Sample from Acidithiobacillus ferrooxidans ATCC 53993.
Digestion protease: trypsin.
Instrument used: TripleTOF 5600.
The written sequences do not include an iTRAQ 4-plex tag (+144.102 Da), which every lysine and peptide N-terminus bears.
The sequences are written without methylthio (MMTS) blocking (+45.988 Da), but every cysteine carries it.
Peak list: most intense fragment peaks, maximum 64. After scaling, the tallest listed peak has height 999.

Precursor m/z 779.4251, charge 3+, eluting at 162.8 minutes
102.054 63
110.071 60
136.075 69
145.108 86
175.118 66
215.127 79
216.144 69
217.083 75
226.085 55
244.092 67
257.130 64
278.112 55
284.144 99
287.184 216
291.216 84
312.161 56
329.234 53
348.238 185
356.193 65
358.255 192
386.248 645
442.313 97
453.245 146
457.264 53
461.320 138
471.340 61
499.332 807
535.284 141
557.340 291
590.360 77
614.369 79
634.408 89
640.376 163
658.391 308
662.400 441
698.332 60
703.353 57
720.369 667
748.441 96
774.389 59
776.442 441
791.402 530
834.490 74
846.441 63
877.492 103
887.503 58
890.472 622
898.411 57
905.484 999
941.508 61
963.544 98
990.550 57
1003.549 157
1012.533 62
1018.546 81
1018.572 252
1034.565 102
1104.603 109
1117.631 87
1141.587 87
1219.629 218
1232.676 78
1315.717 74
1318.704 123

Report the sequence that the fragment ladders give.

Neutral precursor mass: 2335.253 Da, from m/z 779.4251 at charge 3+.

y series read C-terminus first; origin at water plus a proton (19.018):
y1 175.118: +156.100 = R
y ion 535.284: +360.166 = a gap of unknown composition
y ion 720.369: +185.085 = a gap that could be A + N, or G + Q
y ion 791.402: +71.033 = A
y ion 890.472: +99.070 = V
y ion 1003.549: +113.077 = L/I
y ion 1104.603: +101.054 = T
y ion 1219.629: +115.026 = D
y ion 1318.704: +99.075 = V
From the last y ion up to MH+: 1017.56 = a gap of unknown composition

b ions in order from the N-terminus, measured from a proton (1.007):
b1 216.144: +215.137 = A with the terminal +144.10
b2 287.184: +71.040 = A
b3 386.248: +99.064 = V
b4 499.332: +113.084 = L/I
b5 662.400: +163.068 = Y
b6 776.442: +114.042 = N
b7 905.484: +129.042 = E
b8 1018.572: +113.088 = L/I
b9 1117.631: +99.059 = V
b10 1232.676: +115.045 = D

Together the steps give AAVLYNELVDTLVA{185.085}{360.166}R, with each open stretch written as its mass. L stands for leucine or isoleucine, which have the same mass.

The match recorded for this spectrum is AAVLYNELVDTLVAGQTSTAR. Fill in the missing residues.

GQ accounts for the 185.085 gap (calc. 185.080).
TSTA accounts for the 360.166 gap (calc. 360.164).
Total: 2335.251 Da calculated, 2335.253 Da from the precursor.

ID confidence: 0.99
Matched peaks:
175.118	y1 +R
535.284	y5
720.369	y7 +GQ
791.402	y8 +A
890.472	y9 +V
1003.549	y10 +L
1104.603	y11 +T
1219.629	y12 +D
1318.704	y13 +V
216.144	b1 +A
287.184	b2 +A
386.248	b3 +V
499.332	b4 +L
662.400	b5 +Y
776.442	b6 +N
905.484	b7 +E
1018.572	b8 +L
1117.631	b9 +V
1232.676	b10 +D
774.389	y8-NH3
1315.717	b11-H2O
358.255	a3
471.340	a4
634.408	a5
877.492	a7
217.083	internal DT
226.085	internal NE-H2O
244.092	internal NE
278.112	internal YN
356.193	internal VAGQ
102.054	imm. E
136.075	imm. Y
145.108	tag ion